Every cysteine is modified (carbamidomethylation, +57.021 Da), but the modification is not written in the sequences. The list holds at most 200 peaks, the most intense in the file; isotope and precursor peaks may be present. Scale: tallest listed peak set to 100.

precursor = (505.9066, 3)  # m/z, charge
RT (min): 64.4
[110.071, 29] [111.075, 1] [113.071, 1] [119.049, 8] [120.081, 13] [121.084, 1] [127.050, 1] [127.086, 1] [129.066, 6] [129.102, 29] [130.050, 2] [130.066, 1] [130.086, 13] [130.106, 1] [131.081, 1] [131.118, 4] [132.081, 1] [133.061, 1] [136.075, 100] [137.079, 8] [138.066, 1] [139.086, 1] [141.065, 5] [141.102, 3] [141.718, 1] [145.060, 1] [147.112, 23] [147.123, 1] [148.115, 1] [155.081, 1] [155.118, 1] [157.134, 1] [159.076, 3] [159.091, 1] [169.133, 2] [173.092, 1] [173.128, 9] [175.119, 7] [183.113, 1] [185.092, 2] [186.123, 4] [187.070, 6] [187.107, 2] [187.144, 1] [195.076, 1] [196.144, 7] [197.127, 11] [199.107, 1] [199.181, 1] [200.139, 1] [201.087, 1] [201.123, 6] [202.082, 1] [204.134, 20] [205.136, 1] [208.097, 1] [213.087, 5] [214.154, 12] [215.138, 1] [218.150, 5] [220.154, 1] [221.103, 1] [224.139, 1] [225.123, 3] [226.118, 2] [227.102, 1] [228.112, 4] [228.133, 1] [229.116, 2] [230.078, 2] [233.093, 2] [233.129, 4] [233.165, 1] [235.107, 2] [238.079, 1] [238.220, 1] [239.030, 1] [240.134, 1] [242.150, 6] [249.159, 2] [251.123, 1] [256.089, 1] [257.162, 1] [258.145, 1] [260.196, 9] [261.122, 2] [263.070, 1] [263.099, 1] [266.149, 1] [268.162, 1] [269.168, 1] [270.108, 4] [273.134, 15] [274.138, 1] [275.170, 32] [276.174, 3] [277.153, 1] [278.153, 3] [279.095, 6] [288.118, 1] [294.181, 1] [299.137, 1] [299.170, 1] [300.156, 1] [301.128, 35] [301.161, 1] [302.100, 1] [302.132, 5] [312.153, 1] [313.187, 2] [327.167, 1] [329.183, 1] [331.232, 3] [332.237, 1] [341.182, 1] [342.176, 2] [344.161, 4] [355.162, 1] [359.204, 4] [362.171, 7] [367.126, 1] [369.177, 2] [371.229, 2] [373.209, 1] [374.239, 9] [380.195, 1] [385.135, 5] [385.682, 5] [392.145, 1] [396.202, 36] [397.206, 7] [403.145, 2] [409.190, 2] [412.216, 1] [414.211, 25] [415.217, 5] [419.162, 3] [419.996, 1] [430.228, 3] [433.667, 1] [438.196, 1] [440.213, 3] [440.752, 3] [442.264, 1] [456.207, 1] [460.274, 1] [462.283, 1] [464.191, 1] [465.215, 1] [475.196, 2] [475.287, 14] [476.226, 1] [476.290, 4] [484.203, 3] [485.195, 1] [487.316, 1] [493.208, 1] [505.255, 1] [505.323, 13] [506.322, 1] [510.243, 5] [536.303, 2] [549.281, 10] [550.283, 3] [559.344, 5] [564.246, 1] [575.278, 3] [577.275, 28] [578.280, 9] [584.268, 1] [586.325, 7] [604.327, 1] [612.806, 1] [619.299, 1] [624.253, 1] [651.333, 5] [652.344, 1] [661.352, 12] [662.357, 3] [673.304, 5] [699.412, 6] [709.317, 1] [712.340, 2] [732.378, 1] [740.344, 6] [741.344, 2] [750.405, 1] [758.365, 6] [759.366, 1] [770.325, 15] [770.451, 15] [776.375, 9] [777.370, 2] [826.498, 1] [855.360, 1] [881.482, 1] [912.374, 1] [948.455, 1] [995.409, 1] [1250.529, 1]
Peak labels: 147.11: y1 +K; 204.13: y2 +G; 275.17: y3 +A; 374.24: y4 +V; 475.29: y5 +T; 604.33: y6 +E; 661.35: y7 +G; 776.38: y8 +D; 301.13: b2 +HY; 414.21: b3 +L; 577.28: b4 +Y; 740.34: b5 +Y; 855.36: b6 +D; 129.10: y1-H2O; 130.09: y1-NH3; 186.12: y2-H2O; 187.11: y2-NH3; 257.16: y3-H2O; 258.15: y3-NH3; 758.37: y8-H2O; 396.20: b3-H2O; 273.13: a2; 549.28: a4; 712.34: a5; 129.07: int AG; 159.08: int GE-CO; 173.13: int TV-CO; 183.11: int TV-H2O; 187.07: int GE; 201.12: int TV; 228.13: int VAG; 249.16: int YL-CO; 270.11: int GET-H2O; 277.15: int YL; 279.10: int YD; 288.12: int GET; 302.10: int DGE; 329.18: int TVAG; 403.15: int DGET; 440.21: int YLY; 110.07: imm. H; 136.08: imm. Y; 111.08: imm. H isotope; 137.08: imm. Y isotope; 148.12: y1 isotope; 205.14: y2 isotope; 274.14: a2 isotope; 276.17: y3 isotope; 302.13: b2 isotope; 397.21: b3-H2O isotope; 415.22: b3 isotope; 476.29: y5 isotope; 550.28: a4 isotope; 578.28: b4 isotope; 662.36: y7 isotope; 741.34: b5 isotope; 759.37: y8-H2O isotope
Best hit: HYLYYDGETVAGK - secure
PTMs: none
Formula: C70H98N16O22
Error: -4.1 ppm
Intensity explained: 62%
Cleavages seen: 11 of 12

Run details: The origin of the sample is Mytilus edulis. Recorded for this sample: material: digestive gland mitochondria; extract: phosphoprotein enrichment; treatment: hypoxia-reoxygenation (10 min anoxia, 15 min reoxygenation). For digestion, trypsin was used. Acquisition instrument: Q Exactive.